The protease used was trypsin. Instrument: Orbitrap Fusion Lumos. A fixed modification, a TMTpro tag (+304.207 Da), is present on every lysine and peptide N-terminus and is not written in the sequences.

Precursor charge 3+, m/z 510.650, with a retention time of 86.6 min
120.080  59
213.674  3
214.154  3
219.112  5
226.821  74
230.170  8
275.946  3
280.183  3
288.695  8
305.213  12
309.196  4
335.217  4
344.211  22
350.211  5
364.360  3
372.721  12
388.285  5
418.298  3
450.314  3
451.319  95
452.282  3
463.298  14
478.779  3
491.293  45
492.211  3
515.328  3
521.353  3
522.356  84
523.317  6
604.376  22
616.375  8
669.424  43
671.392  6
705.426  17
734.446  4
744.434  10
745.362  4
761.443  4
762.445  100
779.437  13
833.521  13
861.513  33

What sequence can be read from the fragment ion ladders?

The neutral mass of the precursor (m/z 510.650, 3+) is 1528.928 Da.

From the C-terminus, the y series, with water plus one proton (19.018) as its origin:
y1 451.319: +432.301 = K(+304.21)
y2 522.356: +71.037 = A
y3 669.424: +147.068 = F
From: last y ion; to: whole peptide (MH+); difference: 860.51 = an unread stretch

Reading from the N-terminal end, the b series starts at a proton (1.007):
b1 491.293: +490.286 = W with the terminal +304.21
b2 604.376: +113.083 = L/I
b3 705.426: +101.050 = T
b4 762.445: +57.019 = G
b5 861.513: +99.068 = V
Taking water and the last b ion from MH+ leaves 650.41 = an unread stretch

So the match is WLTGVFAK, and its mass works out to 1528.926 Da. The steps do not tell L from I, so the letters chosen there are not shown by the ladders.

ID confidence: high, 99%
Peak labels:
- b4, 762.445
- y1, 451.319
- y2, 522.356
- F immonium, 120.080
- b1, 491.293
- y3, 669.424
- b5, 861.513
- b2, 604.376
- b3, 705.426
- a1, 463.298
- a5, 833.521
- whole tag, 305.213
- b4-H2O, 744.434
- internal-FA, 219.112
- a4, 734.446
- y3^2, 335.217